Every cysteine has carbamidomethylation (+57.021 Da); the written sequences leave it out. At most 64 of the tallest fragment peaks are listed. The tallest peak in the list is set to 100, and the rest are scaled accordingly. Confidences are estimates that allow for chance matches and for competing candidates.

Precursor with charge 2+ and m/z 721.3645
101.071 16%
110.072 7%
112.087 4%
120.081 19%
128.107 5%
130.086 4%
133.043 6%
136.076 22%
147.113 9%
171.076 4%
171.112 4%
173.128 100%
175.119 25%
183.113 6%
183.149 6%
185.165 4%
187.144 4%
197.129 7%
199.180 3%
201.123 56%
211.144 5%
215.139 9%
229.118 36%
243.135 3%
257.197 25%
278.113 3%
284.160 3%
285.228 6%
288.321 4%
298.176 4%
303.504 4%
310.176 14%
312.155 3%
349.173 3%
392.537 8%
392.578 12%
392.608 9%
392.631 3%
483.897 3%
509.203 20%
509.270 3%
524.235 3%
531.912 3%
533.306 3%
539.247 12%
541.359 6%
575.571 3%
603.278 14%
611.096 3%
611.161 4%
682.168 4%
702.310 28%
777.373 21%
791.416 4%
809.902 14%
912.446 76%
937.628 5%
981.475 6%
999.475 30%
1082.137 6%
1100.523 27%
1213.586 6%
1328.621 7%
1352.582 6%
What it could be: {"IDITSPLYNDYK": "99%"}
Calculated monoisotopic mass: 1440.7137 Da | Explained intensity: 47% | Bonds covered: 8 of 11 | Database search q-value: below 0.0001 | Residues whose order the peaks leave open: I1-D2, P6-L7, N9-D10
Peaks accounted for:
m/z 147.113: y1
m/z 310.176: y2
m/z 539.247: y4
m/z 702.310: y5
m/z 912.446: y7
m/z 999.475: y8
m/z 1100.523: y9
m/z 229.118: b2
m/z 130.086: y1-NH3
m/z 981.475: y8-H2O
m/z 201.123: a2
m/z 183.149: int PL-CO
m/z 187.144: int IT-CO
m/z 197.129: int IT-H2O
m/z 211.144: int PL
m/z 215.139: int IT
m/z 278.113: int YN
m/z 298.176: int SPL
m/z 603.278: int PLYND
m/z 136.076: immonium Y

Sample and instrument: The sample was obtained from Schistosoma mansoni. Recorded for this sample: material: esophageal fragment; time: adult, 45 days after mouse infection. Peptides were generated by digestion with trypsin.